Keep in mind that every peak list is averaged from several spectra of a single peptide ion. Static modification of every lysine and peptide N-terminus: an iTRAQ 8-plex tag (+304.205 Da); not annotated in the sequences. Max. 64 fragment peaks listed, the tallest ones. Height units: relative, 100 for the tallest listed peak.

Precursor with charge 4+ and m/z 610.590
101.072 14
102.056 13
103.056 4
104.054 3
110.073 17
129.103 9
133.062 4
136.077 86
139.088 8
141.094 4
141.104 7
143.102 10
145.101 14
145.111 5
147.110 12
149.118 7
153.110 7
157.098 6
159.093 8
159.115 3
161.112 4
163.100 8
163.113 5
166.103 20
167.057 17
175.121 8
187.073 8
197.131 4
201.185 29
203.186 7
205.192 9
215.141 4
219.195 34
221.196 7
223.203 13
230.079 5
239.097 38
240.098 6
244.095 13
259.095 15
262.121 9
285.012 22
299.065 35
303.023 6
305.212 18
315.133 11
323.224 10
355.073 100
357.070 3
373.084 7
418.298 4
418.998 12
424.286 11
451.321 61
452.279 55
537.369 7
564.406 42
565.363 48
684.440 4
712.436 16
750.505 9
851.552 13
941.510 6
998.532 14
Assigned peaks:
y_1: 451.321
y_2: 564.406
y_4: 750.505
y_5: 851.552
b_1: 452.279
b_2: 565.363
b_3: 712.436
b_5: 941.510
b_6: 998.532
a_1: 424.286
a_2: 537.369
a_3: 684.440
ADQ internal: 315.133
immonium Q: 101.072
immonium Y: 136.077
intact tag: 305.212
Leading candidate: FLFNN(deam)GYADQITSVLK, strong; else FLFN(deam)NGYADQITSVLK, very weak
Mods: deamidation on N5
Molecular formula: C99[13C]14H175N25[15N]2O32
Share of listed intensity explained: 41%
Cleavages seen: 9 of 15
Protein match: Bifunctional aldehyde-alcohol dehydrogenase AdhE (adhE, P0A9Q7)
Organism: Escherichia coli

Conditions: Organism(s): Escherichia coli. Fragmentation by HCD.